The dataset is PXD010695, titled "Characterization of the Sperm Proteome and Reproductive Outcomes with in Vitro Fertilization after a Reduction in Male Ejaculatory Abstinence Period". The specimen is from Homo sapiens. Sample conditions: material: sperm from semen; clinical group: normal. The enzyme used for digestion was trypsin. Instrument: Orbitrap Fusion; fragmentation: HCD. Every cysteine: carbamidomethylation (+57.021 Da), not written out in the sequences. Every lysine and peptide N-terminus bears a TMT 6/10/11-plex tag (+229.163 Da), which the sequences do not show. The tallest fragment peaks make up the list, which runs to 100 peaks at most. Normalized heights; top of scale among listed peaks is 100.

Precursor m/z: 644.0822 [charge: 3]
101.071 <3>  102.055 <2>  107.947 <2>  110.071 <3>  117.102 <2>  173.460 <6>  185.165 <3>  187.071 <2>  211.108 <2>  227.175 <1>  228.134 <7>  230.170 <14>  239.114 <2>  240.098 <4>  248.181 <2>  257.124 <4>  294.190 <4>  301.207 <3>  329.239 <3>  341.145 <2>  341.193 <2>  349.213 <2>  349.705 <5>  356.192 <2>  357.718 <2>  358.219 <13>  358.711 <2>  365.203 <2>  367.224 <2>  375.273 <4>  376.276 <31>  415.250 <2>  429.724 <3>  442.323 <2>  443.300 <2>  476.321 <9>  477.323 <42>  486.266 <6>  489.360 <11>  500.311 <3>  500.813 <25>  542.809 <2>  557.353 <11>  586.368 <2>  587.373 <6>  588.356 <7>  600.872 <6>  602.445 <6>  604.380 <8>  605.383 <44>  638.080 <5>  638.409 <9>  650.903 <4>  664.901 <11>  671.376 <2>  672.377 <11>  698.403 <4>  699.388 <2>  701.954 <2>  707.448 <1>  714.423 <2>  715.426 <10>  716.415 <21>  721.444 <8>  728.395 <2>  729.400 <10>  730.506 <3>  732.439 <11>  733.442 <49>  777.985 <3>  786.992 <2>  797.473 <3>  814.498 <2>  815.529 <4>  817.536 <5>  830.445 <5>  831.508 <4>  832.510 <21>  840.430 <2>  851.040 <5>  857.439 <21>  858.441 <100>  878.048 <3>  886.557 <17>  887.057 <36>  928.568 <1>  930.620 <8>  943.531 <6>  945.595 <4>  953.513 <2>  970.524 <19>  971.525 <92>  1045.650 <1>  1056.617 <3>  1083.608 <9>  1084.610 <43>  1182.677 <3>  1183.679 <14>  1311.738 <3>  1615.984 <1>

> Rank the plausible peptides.
1. ANIKDLSQILK	99%

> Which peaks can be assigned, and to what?
376.276 -> y1, 500.813 -> b5++, 230.170 -> intact tag, 664.901 -> b8++, 557.353 -> b6++, 489.360 -> y2, 638.409 -> prec-NH3+++, 930.620 -> y6, 721.444 -> b9++, 600.872 -> b7++, 602.445 -> y3, 817.536 -> y5, 638.080 -> prec-H2O+++, 777.985 -> b10++, 101.071 -> immonium Q, 730.506 -> y4, 301.207 -> b1, 701.954 -> y8++, 415.250 -> b2, 443.300 -> b4++, 1045.650 -> y7